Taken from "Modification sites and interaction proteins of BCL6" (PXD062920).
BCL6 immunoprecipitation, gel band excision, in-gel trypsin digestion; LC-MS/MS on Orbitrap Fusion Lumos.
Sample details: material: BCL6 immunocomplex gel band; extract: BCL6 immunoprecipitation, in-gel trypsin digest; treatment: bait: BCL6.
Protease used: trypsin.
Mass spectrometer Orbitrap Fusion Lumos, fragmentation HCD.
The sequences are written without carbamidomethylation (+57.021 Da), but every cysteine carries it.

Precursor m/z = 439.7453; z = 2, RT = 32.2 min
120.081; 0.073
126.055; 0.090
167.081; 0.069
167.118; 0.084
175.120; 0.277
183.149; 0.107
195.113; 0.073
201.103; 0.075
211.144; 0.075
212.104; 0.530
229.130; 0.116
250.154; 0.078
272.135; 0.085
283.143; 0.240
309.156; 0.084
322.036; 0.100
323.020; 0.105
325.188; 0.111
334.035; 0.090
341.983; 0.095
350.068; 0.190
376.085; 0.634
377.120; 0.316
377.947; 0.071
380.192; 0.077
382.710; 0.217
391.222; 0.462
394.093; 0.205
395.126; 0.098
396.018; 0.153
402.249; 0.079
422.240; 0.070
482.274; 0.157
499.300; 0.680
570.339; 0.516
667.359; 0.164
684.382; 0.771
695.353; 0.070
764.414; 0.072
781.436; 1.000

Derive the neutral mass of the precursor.
Evaluating 2 × (m/z − 1.00728) gives 877.476 Da.

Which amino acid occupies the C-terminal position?
R, that is, arginine.

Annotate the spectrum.
781.436 [y7]; 684.382 [y6]; 499.300 [y4]; 212.104 [internal PN]; 570.339 [y5]; 391.222 [y7^2+]; 175.120 [y1]; 283.143 [internal PNA]; 382.710 [y7-NH3^2+]; 667.359 [y6-NH3]; 482.274 [y4-NH3]; 325.188 [internal PLN]; 183.149 [internal PL-CO]; 272.135 [y2-NH3]; 167.118 [a2]; 309.156 [b3]; 402.249 [y3]; 250.154 [y4^2+]; 380.192 [b4]; 211.144 [internal PL]; 195.113 [b2]; 764.414 [y7-NH3]

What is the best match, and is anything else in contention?
PPNAPLNR (confidence 99%)

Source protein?
B-cell lymphoma 6 protein (BCL6, P41182), residues 318 to 325.